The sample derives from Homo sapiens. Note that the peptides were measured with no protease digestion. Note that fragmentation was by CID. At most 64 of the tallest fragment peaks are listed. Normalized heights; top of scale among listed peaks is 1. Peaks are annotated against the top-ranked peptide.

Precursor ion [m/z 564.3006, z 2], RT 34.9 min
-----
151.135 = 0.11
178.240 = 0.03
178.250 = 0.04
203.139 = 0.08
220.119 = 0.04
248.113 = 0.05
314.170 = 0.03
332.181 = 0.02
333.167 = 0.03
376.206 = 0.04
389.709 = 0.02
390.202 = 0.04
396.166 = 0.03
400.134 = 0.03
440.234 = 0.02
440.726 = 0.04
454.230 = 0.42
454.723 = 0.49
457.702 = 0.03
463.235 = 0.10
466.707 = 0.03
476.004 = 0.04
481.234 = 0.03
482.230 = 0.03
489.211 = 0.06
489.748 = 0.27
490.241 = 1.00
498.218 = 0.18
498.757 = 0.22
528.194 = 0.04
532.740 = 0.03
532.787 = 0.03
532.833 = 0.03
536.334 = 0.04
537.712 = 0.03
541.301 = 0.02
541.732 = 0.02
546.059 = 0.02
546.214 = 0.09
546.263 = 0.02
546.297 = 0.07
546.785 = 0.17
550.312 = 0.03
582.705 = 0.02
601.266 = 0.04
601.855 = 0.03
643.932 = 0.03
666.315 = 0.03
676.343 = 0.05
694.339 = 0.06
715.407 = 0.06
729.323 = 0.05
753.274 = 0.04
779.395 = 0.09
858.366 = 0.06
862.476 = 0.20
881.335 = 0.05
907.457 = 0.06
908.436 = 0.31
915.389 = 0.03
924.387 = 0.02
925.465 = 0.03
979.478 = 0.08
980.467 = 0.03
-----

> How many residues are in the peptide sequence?
Residues: 9.

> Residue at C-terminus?
L/I (leucine or isoleucine).

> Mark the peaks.
y2 +AL (203.14), y3 +E (332.18), y6 +RNL (715.41), y7 +F (862.48), b7 (925.47), b7^2 (463.24), b8^2 +A (498.76), y3-H2O (314.17), y5-H2O (541.30), b2-H2O (248.11), b3-NH3 (396.17), b5-NH3 (666.32), b5-H2O^2 (333.17), b6-NH3 (779.40), b6-H2O^2 (389.71), b6-NH3^2 (390.20), b7-H2O (907.46), b7-NH3 (908.44), b7-H2O^2 (454.23), b7-NH3^2 (454.72), b8-NH3 (979.48), b8-H2O^2 (489.75), b8-NH3^2 (490.24)

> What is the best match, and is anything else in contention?
QHFRNLEAL - confident, 99%

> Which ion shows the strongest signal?
m/z 490.241 is identified as b8-NH3^2, representing the first 8 residues (QHFRNLEA), charge 2+ after loss of ammonia.

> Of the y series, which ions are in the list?
y2, y3, y6 and y7.

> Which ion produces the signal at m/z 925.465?
Ion: b7. m/z: 925.465. Corresponds to the first 7 residues (QHFRNLE), charge 1+.

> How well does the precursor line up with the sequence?
Theoretical m/z 564.3014; mass error -1.5 ppm.